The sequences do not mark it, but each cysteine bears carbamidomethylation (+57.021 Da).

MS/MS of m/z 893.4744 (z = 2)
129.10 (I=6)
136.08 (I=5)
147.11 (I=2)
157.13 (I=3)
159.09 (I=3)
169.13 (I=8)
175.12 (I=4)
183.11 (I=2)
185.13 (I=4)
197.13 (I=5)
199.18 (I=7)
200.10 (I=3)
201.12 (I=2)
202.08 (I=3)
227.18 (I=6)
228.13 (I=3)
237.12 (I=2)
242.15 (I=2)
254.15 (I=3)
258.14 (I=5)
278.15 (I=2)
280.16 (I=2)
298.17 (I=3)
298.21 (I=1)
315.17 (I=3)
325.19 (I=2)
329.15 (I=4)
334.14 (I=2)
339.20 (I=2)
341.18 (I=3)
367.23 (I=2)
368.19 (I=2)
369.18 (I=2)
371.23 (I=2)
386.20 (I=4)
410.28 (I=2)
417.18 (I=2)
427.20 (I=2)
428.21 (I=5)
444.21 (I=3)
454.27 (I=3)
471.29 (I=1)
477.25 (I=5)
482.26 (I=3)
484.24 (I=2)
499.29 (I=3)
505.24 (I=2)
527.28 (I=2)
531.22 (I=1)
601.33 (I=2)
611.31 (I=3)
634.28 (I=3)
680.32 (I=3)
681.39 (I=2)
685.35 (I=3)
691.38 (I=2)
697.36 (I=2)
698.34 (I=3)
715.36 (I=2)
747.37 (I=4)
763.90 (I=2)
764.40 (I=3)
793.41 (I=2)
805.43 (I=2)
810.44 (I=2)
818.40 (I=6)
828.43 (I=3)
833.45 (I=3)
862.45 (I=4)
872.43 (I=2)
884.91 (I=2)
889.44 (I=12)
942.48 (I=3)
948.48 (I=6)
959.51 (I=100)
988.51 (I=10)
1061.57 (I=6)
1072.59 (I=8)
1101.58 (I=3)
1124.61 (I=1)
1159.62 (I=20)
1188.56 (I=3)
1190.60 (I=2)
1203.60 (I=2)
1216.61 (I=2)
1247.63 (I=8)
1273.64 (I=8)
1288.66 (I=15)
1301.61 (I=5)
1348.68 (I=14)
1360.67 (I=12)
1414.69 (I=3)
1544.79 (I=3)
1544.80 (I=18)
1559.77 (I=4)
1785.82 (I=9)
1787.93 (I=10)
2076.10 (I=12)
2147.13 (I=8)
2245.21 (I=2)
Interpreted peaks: y1 +R 175.12, y4 +NES 505.24, y5 +E 634.28, y6 +I 747.37, y7 +A 818.40, y8 +A 889.44, y9 +V 988.51, y10 +I 1101.58, y11 +D 1216.61, y12 +G 1273.64, y13 +S 1360.67, y15 +AQ 1559.77, b2 +II 227.18, b3 +A 298.21, b7 685.35, a2 199.18
Plausible peptides: {"IIAQSGDIVAAIENESR": "99%"}
PTMs: none
Monoisotopic mass: 1784.9268 Da
Error: +4.1 ppm
Intensity explained: 17%
Bonds covered: 13 of 16
Species: Nematostella vectensis
Neutral mass: 1784.934 Da
Residues the ladder does not order: N14-S16

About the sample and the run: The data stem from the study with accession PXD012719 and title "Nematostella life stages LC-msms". The biological material was derived from Nematostella vectensis. Digest: trypsin. Which instrument? Q Exactive. Peaks come from MaxQuant's processed lists, in which most multiply charged fragments are given as 1+.